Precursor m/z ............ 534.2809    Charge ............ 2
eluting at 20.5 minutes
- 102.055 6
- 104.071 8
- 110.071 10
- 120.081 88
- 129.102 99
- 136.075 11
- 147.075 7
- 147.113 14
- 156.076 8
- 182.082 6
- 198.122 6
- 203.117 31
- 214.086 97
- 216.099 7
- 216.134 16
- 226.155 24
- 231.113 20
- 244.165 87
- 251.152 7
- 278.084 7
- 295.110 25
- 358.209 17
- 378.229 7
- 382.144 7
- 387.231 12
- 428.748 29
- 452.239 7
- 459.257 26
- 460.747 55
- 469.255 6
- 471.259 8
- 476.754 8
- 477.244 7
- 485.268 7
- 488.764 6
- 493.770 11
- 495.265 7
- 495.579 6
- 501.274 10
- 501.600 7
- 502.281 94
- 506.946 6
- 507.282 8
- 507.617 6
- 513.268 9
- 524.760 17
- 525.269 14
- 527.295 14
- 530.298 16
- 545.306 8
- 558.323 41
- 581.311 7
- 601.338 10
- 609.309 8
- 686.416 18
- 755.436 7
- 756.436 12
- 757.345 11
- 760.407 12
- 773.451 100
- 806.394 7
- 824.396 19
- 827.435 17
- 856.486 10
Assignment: FM[Oxidation]SKVTNPK 99%
Modifications: oxidation on M2
Elemental formula: C47H78N12O14S
Monoisotopic mass: 1066.5481 Da
Error: -0.8 ppm
Matched intensity: 68%
Bond coverage: 8 of 8
Taxon: Homo sapiens
Annotation:
m/z 120.08: imm F
m/z 129.10: y1-H2O
m/z 147.11: y1
m/z 198.12: internal-SK-H2O
m/z 216.10: internal-TN
m/z 216.13: internal-SK
m/z 226.16: y2-H2O
m/z 231.11: b2-CH4SO
m/z 244.17: y2
m/z 295.11: b2
m/z 358.21: y3
m/z 378.23: y7-H2O 2+
m/z 382.14: b3
m/z 387.23: y7 2+
m/z 428.75: y8-CH4SO 2+
m/z 452.24: y8-NH3 2+
m/z 459.26: y4
m/z 460.75: y8 2+
m/z 502.28: precursor-CH4SO 2+
m/z 525.27: precursor-H2O 2+
m/z 545.31: b5-CH4SO
m/z 558.32: y5
m/z 581.31: a5
m/z 609.31: b5
m/z 686.42: y6
m/z 755.44: y7-H2O
m/z 773.45: y7
m/z 806.39: b7-H2O
m/z 824.40: b7
m/z 856.49: y8-CH4SO

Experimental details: Taxonomy: Homo sapiens. Peptides were fragmented with HCD.